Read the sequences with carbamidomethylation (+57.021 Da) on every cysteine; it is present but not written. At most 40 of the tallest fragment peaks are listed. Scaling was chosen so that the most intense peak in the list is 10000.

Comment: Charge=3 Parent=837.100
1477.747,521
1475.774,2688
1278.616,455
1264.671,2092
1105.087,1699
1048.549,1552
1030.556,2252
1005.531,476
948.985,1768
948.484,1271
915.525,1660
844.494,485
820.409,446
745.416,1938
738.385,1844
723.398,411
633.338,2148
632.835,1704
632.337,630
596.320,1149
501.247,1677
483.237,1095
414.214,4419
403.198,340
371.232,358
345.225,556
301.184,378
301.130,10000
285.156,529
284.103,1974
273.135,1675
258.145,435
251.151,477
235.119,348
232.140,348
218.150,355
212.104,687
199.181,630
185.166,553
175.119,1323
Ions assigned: 175.12 (y1), 232.14 (y2), 345.23 (y3), 632.34 (y6), 745.42 (y7), 844.49 (y8), 915.53 (y9), 1030.56 (y10), 1264.67 (y12), 632.84 (y12^2), 1475.77 (y14), 738.39 (y14^2), 948.48 (y18^2), 1048.55 (y20^2), 1105.09 (y21^2), 301.13 (b2), 414.21 (b3), 501.25 (b4), 483.24 (b4-18), 596.32 (b5-18), 273.14 (a2), 212.10 (internal-PN), 235.12 (internal-PH), 251.15 (internal-HL), 258.15 (internal-SIG), 371.23 (internal-LSIG), 633.34 (internal-PHDAVL), 948.99 (y18^2 M+1)
Call: YHLSIGISYPNPHDAVLASELGR, near certain, 99%
Chemical formula: C113H173N31O34
Cleavages seen: 14 of 22
Source protein: ErfK/YbiS/YcfS/YnhG family protein (Pden_4043, A1B9B5)
Position in protein: 93-115
Organism: Paracoccus denitrificans
Measured neutral mass: 2508.278 Da

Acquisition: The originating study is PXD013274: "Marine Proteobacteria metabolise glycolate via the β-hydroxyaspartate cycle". The biological source of the sample is Paracoccus denitrificans PD1222. Protease for the digest: trypsin. Spectrometer: Q Exactive.